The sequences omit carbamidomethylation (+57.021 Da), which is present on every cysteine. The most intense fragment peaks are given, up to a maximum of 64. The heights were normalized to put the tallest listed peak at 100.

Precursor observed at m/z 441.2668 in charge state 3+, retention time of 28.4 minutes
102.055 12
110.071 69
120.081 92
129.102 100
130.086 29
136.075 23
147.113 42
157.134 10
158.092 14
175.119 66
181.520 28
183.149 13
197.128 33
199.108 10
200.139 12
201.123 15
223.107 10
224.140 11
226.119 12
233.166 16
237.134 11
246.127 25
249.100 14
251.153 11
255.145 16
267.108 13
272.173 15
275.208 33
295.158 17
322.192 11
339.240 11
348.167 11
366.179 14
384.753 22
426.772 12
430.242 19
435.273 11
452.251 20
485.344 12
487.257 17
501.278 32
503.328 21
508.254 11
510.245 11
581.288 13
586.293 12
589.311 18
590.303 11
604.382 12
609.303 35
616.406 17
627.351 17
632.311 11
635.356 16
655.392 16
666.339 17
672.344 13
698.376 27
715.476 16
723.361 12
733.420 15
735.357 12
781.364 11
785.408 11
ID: QLVEHVLIDKK 0.99
Calculated monoisotopic mass: 1320.7765 Da
Precursor mass error: +1.5 ppm
Intensity explained: 35%
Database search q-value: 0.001
Protein's organism: Toxoplasma gondii
What each peak is:
imm. E	102.06
imm. H	110.07
y1-H2O+	129.10
y1-NH3+	130.09
y1+	147.11
b2-H2O+	224.14
y2+	275.21
b5-H2O++	295.16
int(VEH-H2O)	348.17
int(VEH)	366.18
y7++	426.77
precursor-H2O+++	435.27
b4-H2O+	452.25
y4+	503.33
b5-H2O+	589.31
b5-NH3+	590.30
y5+	616.41
y6+	715.48
Probably co-isolated: HLMQAAAVASAPR (3+, m/z 441.57): y1+ 175.12, b2+ 251.15, y2+ 272.17, y4+ 430.24, y5+ 501.28, b5+ 581.29, b7+ 723.36

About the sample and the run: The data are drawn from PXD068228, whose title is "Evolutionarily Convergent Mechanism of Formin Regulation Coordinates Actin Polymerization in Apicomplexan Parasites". The sample analysed here came from Toxoplasma gondii ME49. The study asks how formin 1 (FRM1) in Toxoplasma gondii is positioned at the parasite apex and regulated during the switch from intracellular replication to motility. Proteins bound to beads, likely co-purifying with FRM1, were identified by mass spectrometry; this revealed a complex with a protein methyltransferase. The digest was prepared with trypsin. Mass spectrometer: Orbitrap Eclipse.